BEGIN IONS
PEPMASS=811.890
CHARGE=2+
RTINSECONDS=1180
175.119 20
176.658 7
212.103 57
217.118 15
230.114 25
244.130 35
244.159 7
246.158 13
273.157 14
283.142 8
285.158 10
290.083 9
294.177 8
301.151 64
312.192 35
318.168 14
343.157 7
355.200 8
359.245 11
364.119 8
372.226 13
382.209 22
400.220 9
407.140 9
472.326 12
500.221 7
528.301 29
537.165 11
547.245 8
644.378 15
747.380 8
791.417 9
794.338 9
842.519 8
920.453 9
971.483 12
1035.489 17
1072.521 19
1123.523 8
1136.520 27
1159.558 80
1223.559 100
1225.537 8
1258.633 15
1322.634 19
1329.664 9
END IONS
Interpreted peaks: 175.119: y1 +R | 246.158: y2 +A | 359.245: y3 +I | 472.326: y4 +I | 644.378: y6 +GD | 791.417: y7 +M(+15.99) | 920.453: y8 +E | 1035.489: y9 +D | 1136.520: y10 +T | 1223.559: y11 +S | 1322.634: y12 +V | 230.114: b3 +GTA | 301.151: b4 +A | 400.220: b5 +V | 971.483: y9-CH4SO | 1159.558: y11-CH4SO | 1258.633: y12-CH4SO | 1329.664: y13-CH4SO | 212.103: b3-H2O | 283.142: b4-H2O | 382.209: b5-H2O | 273.157: a4 | 372.226: a5 | 244.130: int. TAA
Likeliest peptide: GTAAVSTDEM(+15.99)GDIIAR (0.99)
PTMs: oxidation on M10
Theoretical neutral mass: 1621.7618 Da
Intensity explained: 71%
Cleavages seen: 12 of 15
Neutral mass: 1621.765 Da

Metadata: Digested with trypsin. Recorded with HCD fragmentation (instrument: Orbitrap Exploris 240).